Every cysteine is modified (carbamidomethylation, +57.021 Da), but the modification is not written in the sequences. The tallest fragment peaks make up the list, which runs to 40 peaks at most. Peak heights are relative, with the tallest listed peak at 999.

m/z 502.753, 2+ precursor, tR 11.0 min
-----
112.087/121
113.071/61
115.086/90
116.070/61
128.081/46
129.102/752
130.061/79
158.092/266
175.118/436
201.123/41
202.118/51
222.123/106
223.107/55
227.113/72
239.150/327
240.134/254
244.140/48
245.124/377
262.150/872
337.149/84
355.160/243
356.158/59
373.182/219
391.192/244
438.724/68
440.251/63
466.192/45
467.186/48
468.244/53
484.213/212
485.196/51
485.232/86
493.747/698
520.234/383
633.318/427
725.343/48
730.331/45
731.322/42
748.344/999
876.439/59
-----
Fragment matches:
748.344 y6
262.150 y2
493.747 prec-18^2
175.118 y1
633.318 y5
520.234 y4
245.124 y2-17
239.150 b2-18
158.092 y1-17
240.134 b2-17
391.192 y3
355.160 b3-17
373.182 y3-18
112.087 immonium R-17
438.724 y7^2
876.439 y7
468.244 b4-17
725.343 b6-18
244.140 y2-18
730.331 y6-18
731.322 y6-17
First choice: QKDLEESR (0.99)
Mods: none; Formula: C40H69N13O17; Calculated mass: 1003.4934 Da; Matched intensity: 75%; Backbone bonds with an ion: 7 of 7; Precursor neutral mass: 1003.491 Da; Order not fixed by the main ion series: none

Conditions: The study's record names Homo sapiens and Doryteuthis pealeii. Protease used: trypsin. Acquisition: HCD on Orbitrap Exploris 480.